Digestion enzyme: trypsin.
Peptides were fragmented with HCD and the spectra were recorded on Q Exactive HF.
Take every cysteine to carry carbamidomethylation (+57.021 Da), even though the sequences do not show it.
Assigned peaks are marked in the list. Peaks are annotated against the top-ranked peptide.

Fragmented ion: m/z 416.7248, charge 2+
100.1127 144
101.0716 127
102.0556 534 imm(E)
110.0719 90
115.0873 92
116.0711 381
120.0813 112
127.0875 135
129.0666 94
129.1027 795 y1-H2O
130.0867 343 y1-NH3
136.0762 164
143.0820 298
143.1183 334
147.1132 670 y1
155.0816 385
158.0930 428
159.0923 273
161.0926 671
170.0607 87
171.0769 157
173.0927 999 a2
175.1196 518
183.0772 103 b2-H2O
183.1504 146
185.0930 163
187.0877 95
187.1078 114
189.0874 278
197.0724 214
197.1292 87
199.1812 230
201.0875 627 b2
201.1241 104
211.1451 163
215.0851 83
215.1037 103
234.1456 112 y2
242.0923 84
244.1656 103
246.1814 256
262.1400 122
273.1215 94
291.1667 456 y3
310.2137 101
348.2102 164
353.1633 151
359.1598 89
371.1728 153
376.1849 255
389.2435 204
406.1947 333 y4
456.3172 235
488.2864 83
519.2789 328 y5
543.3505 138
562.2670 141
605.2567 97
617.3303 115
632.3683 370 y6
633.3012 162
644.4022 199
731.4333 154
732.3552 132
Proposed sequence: AEIIDGSK
Estimated confidence: confident, 99%
Molecular formula: C35H61N9O14 | Mass error: +1.5 ppm | Bonds covered: 6 of 7 | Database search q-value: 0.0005